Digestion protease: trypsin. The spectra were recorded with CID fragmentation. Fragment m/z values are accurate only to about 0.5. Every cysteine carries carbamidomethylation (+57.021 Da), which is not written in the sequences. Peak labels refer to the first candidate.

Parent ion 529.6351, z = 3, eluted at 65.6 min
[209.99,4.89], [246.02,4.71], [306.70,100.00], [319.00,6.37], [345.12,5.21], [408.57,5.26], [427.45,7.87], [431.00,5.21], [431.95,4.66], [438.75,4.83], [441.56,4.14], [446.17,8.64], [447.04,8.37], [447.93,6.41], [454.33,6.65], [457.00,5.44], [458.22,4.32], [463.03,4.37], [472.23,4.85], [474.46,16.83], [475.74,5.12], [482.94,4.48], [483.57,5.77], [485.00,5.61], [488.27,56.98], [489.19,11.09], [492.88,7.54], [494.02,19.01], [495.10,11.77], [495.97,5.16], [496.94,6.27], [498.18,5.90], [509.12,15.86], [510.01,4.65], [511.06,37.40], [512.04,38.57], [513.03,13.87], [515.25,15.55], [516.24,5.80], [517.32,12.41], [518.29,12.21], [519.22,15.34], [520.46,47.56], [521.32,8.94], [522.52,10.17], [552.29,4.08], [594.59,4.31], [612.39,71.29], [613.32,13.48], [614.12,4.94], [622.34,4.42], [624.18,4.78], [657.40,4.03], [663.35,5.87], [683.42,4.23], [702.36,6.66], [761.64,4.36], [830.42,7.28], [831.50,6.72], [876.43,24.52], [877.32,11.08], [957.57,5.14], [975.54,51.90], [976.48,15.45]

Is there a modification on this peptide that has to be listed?
No reportable modification.

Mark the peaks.
246.02 y2 +AR, 345.12 y3 +V, 515.25 y5 +GI, 612.39 y6 +P, 306.70 y6 2+, 876.43 b9, 438.75 b9 2+, 975.54 b10 +V, 488.27 b10 2+, 516.24 y5 iso1, 613.32 y6 iso1, 877.32 b9 iso1, 976.48 b10 iso1

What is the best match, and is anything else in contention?
VGVAGTIYDVPGIVAR 99%